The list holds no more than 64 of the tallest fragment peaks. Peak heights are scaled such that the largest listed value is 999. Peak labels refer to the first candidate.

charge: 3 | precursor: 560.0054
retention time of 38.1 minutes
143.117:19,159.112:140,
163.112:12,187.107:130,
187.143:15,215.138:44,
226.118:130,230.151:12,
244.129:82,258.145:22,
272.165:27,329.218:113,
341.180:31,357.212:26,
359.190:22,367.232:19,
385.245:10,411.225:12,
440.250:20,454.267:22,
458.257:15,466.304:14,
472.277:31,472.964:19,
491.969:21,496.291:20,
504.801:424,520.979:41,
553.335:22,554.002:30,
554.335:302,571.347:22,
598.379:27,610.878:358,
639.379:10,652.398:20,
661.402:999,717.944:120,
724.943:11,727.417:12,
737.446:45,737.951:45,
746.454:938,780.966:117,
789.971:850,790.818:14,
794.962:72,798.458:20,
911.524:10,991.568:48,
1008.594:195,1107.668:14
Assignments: 159.11: a2+, 187.11: b2+, 187.14: internal-LT-CO, 215.14: internal-LT, 226.12: b3-H2O+, 244.13: b3+, 258.15: internal-SGL, 329.22: a4+, 357.21: b4+, 359.19: internal-SGLT, 385.25: internal-GLTL, 411.23: internal-PIAE, 440.25: b5-H2O+, 458.26: b5+, 496.29: y9-NH3++, 504.80: y9++, 553.34: b6-H2O+, 554.00: p-H2O+++, 554.34: y10++, 571.35: b6+, 598.38: y5+, 610.88: y11++, 652.40: b7-H2O+, 661.40: y12++, 717.94: y13++, 727.42: y6+, 737.45: y14-H2O++, 737.95: y14-H2O++ M+1, 746.45: y14++, 780.97: y15-H2O++, 789.97: y15++, 798.46: y7+, 991.57: y9-NH3+, 1008.59: y9+, 1107.67: y10+
First choice: VSGLTLVPIAELGRPR [99%]
Molecular formula: C75H132N22O21
Calculated monoisotopic mass: 1676.9937 Da
Precursor error: +0.4 ppm
Explained intensity: 93%
Cleavages seen: 10 of 15
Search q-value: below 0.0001
Neutral mass: 1676.994 Da
Residues the ladder does not order: P8-I9, L12-R16

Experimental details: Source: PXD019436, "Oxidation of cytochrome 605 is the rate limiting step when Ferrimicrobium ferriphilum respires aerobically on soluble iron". Source organism: Ferrimicrobium acidiphilum DSM 19497. Sample details: strain: DSM 19497; material: cells. Protein digestion was performed with trypsin. Setup: Orbitrap Fusion, HCD.